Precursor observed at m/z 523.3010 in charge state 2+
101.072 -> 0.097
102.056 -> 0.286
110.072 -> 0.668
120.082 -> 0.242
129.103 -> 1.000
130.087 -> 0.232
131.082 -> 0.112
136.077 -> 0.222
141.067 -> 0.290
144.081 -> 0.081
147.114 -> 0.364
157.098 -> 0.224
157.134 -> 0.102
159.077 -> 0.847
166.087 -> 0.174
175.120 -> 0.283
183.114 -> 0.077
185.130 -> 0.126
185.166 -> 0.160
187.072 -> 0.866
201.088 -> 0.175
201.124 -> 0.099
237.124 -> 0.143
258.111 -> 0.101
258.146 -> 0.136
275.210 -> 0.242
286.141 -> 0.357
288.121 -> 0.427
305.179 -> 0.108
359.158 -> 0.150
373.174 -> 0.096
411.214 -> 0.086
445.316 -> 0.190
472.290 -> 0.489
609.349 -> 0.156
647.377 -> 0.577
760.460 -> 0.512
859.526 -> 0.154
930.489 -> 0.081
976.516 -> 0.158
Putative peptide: GEVLSDGIKK - 99%
Modifications: none
Calculated mass: 1044.5815 Da
Error: +5.7 ppm
Bond coverage: 6 of 9
Fragment ions:
101.072 -> 0.097 ?
102.056 -> 0.286 imm. E
110.072 -> 0.668 ?
120.082 -> 0.242 ?
129.103 -> 1.000 y1-H2O
130.087 -> 0.232 y1-NH3
131.082 -> 0.112 ?
136.077 -> 0.222 ?
141.067 -> 0.290 ?
144.081 -> 0.081 ?
147.114 -> 0.364 y1
157.098 -> 0.224 ?
157.134 -> 0.102 ?
159.077 -> 0.847 a2
166.087 -> 0.174 ?
175.120 -> 0.283 ?
183.114 -> 0.077 int. LS-H2O
185.130 -> 0.126 ?
185.166 -> 0.160 ?
187.072 -> 0.866 b2
201.088 -> 0.175 ?
201.124 -> 0.099 int. LS
237.124 -> 0.143 ?
258.111 -> 0.101 ?
258.146 -> 0.136 a3
275.210 -> 0.242 y2
286.141 -> 0.357 b3
288.121 -> 0.427 ?
305.179 -> 0.108 ?
359.158 -> 0.150 ?
373.174 -> 0.096 int. LSDG
411.214 -> 0.086 ?
445.316 -> 0.190 y4
472.290 -> 0.489 ?
609.349 -> 0.156 ?
647.377 -> 0.577 y6
760.460 -> 0.512 y7
859.526 -> 0.154 y8
930.489 -> 0.081 ?
976.516 -> 0.158 ?

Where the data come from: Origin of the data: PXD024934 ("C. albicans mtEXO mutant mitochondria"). Taxon: Candida albicans. Experimental condition: material: isolated mitochondria; extract: FASP trypsin digest. Protein cleavage by trypsin. Fragmentation by HCD; spectra measured on LTQ Orbitrap Elite.